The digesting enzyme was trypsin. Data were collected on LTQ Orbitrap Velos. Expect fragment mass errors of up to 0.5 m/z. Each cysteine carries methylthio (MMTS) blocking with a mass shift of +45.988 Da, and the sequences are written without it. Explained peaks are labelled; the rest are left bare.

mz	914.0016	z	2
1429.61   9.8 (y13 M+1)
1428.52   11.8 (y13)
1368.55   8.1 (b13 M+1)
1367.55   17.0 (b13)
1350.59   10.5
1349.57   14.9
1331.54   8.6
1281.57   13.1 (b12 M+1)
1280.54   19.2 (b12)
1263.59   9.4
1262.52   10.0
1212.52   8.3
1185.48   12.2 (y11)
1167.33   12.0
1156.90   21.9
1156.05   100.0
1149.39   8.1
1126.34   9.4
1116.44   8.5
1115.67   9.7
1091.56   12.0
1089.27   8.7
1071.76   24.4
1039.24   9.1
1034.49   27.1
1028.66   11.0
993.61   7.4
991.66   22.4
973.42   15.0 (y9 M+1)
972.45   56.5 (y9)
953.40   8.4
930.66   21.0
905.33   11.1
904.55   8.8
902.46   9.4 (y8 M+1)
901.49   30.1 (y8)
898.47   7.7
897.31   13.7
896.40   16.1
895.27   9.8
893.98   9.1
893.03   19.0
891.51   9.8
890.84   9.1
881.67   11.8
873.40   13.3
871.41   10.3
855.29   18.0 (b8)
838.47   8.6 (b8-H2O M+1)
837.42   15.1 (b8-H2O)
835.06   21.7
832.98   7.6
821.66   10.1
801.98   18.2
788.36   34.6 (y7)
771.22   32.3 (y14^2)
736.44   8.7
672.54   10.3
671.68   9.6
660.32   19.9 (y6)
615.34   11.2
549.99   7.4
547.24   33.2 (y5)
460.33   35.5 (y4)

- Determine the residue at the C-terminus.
  The residue is lysine (K).

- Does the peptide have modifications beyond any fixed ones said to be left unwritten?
  None.

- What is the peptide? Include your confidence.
  #1 ALTIDQNVALQLSPTDK 90%

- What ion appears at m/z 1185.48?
  Peak at m/z 1185.48, assigned y11: the last 11 residues (NVALQLSPTDK), charge 1+.